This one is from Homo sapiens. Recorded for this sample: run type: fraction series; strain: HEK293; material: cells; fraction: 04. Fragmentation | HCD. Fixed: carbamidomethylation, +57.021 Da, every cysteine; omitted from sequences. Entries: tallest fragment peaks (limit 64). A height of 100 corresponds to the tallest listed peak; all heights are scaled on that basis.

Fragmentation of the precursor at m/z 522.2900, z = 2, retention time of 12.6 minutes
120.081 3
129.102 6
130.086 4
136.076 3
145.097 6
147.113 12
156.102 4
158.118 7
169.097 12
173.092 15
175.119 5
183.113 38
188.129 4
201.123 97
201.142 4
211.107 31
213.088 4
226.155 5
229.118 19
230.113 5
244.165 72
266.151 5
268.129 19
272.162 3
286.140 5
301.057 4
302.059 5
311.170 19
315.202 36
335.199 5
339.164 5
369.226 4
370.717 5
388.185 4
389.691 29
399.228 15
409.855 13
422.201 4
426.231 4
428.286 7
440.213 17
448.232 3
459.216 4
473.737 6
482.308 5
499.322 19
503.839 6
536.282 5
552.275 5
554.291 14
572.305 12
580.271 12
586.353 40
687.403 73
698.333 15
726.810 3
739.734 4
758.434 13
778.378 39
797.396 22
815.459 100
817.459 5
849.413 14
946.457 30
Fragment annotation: [(147.113, "y1"), (244.165, "y2"), (315.202, "y3"), (428.286, "y4"), (499.322, "y5"), (586.353, "y6"), (687.403, "y7"), (758.434, "y8"), (815.459, "y9"), (229.118, "b2"), (286.140, "b3"), (129.102, "y1-H2O"), (130.086, "y1-NH3"), (226.155, "y2-H2O"), (335.199, "y7-H2O 2+"), (370.717, "y8-H2O 2+"), (399.228, "y9-H2O 2+"), (211.107, "b2-H2O"), (268.129, "b3-H2O"), (339.164, "b4-H2O"), (440.213, "b5-H2O"), (201.123, "a2"), (145.097, "int. AT-CO"), (169.097, "int. AP"), (173.092, "int. AT"), (230.113, "int. GAT"), (272.162, "int. SAL")]
Peptide call: EVGATSALAPK (almost certain, 99%)
Modifications: none
Elemental formula: C45H78N12O16
Calculated mass: 1042.5659 Da
Precursor error: -0.4 ppm
Bonds covered: 9 of 10
Protein's organism: Homo sapiens
Observed mass: 1042.565 Da